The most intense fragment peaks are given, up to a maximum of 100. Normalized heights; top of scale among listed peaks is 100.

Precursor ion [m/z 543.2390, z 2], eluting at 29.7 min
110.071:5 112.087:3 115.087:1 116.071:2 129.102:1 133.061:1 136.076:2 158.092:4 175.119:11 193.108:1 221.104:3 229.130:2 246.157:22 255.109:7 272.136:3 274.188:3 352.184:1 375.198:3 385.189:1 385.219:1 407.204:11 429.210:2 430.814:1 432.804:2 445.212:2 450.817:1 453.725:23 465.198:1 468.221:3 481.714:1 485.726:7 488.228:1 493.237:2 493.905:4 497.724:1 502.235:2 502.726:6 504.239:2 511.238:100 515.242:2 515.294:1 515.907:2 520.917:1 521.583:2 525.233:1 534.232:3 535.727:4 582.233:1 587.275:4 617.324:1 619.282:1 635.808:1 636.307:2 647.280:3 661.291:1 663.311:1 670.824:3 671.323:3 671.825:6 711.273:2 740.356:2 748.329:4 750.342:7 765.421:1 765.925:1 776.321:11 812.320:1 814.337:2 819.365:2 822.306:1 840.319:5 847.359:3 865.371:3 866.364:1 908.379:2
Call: DRYM(+15.99)EEAR [0.99]
Chemical formula: C43H68N14O17S
Theoretical neutral mass: 1084.4608 Da
Share of listed intensity explained: 70%
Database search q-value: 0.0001
Observed mass: 1084.463 Da
Stretches of unproven order: Y3-M4
Assigned peaks: 511.24 = prec-CH4SO 2+ | 453.73 = y7-CH4SO 2+ | 246.16 = y2 | 407.20 = a3 | 175.12 = y1 | 776.32 = b6-CH4SO | 750.34 = y6-CH4SO | 255.11 = b2-NH3 | 485.73 = y7 2+ | 840.32 = b6 | 158.09 = y1-NH3 | 587.28 = y5-CH4SO | 272.14 = b2 | 375.20 = y3 | 847.36 = b7-CH4SO | 647.28 = b5-CH4SO | 112.09 = immonium R-NH3 | 534.23 = prec-H2O 2+ | 229.13 = y2-NH3 | 504.24 = y4 | 136.08 = immonium Y | 814.34 = y6 | 711.27 = b5 | 582.23 = b4 | 812.32 = a6 | 822.31 = b6-H2O

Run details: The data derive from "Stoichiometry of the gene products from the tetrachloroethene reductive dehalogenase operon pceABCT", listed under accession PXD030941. Sample from Dehalobacter restrictus. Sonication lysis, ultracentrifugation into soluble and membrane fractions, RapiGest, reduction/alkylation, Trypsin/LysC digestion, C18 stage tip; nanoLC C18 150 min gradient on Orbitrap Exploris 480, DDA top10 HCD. For digestion, trypsin was used. Spectra from Orbitrap Exploris 480, fragmentation method HCD.